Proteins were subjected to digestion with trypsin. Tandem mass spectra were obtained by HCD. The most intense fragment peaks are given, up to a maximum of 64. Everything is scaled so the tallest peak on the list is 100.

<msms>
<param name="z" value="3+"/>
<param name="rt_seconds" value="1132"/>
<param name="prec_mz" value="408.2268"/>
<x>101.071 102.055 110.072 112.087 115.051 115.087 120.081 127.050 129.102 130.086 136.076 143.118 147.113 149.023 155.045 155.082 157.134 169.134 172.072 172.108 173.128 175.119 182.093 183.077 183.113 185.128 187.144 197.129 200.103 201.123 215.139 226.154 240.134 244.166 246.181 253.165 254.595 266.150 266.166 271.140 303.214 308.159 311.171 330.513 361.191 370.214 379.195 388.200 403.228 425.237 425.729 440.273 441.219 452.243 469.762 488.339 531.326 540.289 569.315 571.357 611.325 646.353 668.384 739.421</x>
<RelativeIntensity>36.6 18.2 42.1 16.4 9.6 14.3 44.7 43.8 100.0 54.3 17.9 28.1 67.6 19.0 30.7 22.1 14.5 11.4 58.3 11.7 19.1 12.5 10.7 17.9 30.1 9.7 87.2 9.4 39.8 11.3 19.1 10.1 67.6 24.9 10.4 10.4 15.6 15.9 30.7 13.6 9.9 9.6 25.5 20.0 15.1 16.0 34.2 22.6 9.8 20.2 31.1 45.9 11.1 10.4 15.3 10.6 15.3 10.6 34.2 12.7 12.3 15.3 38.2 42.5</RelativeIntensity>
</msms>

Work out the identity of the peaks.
{"147.113": "y1 +K", "303.214": "y2 +R", "440.273": "y3 +H", "569.315": "y4 +E", "668.384": "y5 +V", "739.421": "y6 +A", "370.214": "y6^2+", "469.762": "y8^2+ +AQ", "172.072": "b2 +GN", "129.102": "y1-H2O", "130.086": "y1-NH3", "425.237": "y7-H2O^2+", "425.729": "y7-NH3^2+", "155.045": "b2-NH3", "271.140": "internal AQA", "101.071": "Q immonium", "102.055": "E immonium", "110.072": "H immonium", "112.087": "R-NH3 immonium"}

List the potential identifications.
GNLAQAVEHRK
Posterior probability: 0.99

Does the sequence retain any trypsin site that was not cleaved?
1 found, after R10.